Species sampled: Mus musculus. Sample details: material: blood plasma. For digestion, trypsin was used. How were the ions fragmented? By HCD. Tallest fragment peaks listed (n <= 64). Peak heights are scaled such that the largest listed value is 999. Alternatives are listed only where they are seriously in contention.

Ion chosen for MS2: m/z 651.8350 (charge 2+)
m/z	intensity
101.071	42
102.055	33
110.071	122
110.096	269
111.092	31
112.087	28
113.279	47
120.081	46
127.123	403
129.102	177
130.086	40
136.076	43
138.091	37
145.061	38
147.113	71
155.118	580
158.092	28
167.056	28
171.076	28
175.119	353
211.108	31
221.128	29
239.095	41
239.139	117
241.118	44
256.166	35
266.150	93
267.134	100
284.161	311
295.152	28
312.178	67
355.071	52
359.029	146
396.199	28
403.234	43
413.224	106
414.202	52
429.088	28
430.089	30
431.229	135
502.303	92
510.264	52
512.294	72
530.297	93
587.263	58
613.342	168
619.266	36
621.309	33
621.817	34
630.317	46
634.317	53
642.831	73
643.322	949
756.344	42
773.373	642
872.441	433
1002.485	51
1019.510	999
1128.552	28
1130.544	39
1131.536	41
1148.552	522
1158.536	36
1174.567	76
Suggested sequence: [Delta:H(2)C(2)]-KEFVC[Carbamidomethyl]TVTHR (prob. 90%)
Modifications: an acetaldehyde adduct on the N-terminus and carbamidomethylation on C5
Calculated mass: 1301.6550 Da
Bond coverage: 9 of 9
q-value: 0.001
Protein's organism: Mus musculus
Fragment assignments: 102.055 (imm. E), 110.071 (imm. H), 112.087 (imm. R-NH3), 120.081 (imm. F), 127.123 (a1), 155.118 (b1), 158.092 (y1-NH3), 175.119 (y1), 256.166 (a2), 266.150 (b2-H2O), 267.134 (b2-NH3), 284.161 (b2), 295.152 (y2-NH3), 312.178 (y2), 403.234 (a3), 413.224 (y3), 414.202 (b3-NH3), 431.229 (b3), 502.303 (a4), 512.294 (y4), 530.297 (b4), 613.342 (y5), 642.831 (p-H2O^2), 643.322 (p-NH3^2), 756.344 (y6-NH3), 773.373 (y6), 872.441 (y7), 1002.485 (y8-NH3), 1019.510 (y8), 1128.552 (b9), 1130.544 (y9-H2O), 1131.536 (y9-NH3), 1148.552 (y9)